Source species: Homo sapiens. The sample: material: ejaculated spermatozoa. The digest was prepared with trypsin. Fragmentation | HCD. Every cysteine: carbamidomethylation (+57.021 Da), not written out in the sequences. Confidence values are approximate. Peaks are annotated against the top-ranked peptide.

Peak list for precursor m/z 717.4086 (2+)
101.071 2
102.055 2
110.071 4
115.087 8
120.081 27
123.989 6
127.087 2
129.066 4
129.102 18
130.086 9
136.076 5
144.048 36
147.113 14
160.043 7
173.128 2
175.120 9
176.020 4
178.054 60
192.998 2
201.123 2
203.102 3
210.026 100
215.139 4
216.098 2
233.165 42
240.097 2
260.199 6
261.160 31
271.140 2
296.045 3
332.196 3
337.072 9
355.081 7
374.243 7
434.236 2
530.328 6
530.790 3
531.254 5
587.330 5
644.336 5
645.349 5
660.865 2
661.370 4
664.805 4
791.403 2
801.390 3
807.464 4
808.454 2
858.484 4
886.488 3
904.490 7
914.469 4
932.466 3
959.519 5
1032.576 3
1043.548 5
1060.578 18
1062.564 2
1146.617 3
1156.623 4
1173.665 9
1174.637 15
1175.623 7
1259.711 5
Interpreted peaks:
a2	233.165
b2	261.160
immonium F	120.081
b10	1060.578
y1-H2O	129.102
b11	1174.637
y1	147.113
y1-NH3	130.086
y11	1173.665
b8	904.490
b3	374.243
y5	530.328
y2	260.199
b10-NH3	1043.548
y6	645.349
y9	959.519
y11(2+)	587.330
y8	858.484
b11-H2O	1156.623
b10(2+)	530.790
a10	1032.576
b8-H2O	886.488
y12(2+)	660.865
int GVN	271.140
Candidate: LFITTGRN[Deamidated]GVNLK, probability 99%
Modified residues: deamidation on N8 | Theoretical neutral mass: 1432.8038 Da | Matched intensity: 42% | Source protein: Nuclear pore membrane glycoprotein 210-like (NUP210L, Q5VU65) | Location: 1581-1593 | Organism: Homo sapiens | Precursor neutral mass: 1432.803 Da